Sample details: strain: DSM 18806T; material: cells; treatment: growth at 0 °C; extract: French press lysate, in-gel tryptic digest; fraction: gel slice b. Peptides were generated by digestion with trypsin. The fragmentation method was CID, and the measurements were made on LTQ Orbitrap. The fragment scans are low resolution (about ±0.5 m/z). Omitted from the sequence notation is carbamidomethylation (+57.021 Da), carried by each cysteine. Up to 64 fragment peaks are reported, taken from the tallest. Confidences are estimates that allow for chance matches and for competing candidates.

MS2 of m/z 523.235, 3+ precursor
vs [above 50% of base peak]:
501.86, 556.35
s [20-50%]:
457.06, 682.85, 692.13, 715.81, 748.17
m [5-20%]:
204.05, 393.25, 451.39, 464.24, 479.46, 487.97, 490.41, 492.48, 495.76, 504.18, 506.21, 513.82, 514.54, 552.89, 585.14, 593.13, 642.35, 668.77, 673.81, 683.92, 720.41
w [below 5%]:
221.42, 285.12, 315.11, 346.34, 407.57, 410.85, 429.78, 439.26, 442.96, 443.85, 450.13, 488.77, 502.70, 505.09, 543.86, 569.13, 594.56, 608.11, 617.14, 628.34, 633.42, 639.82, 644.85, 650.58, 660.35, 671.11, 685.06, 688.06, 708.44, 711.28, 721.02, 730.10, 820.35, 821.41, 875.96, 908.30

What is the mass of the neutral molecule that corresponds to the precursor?
In daltons, 1566.683, from (m/z − 1.00728) × 3.

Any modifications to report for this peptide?
Yes, the peptide is modified: oxidation on M2.

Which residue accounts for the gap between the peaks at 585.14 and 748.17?
The spacing comes out at 163.03. That corresponds to tyrosine (Y), residue mass 163.06.

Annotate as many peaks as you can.
204.05: y2
593.13: y5
692.13: y6
820.35: y7
556.35: y10^2+
642.35: y12^2+
715.81: y13^2+
285.12: b2
457.06: b4
585.14: b6
748.17: b7
682.85: b12^2+
315.11: y3-H2O

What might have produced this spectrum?
HM[Oxidation]GDAGYKVEMEGK
Match probability: 99%

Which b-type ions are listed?
b2, b4, b6, b7 and b12.

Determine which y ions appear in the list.
y2, y5, y6, y7, y10, y12 and y13.

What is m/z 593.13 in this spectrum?
The ion y5 accounts for m/z 593.13: the last 5 residues (EMEGK), charge 1+.

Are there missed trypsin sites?
Cleavage did not occur after K8; the total is 1.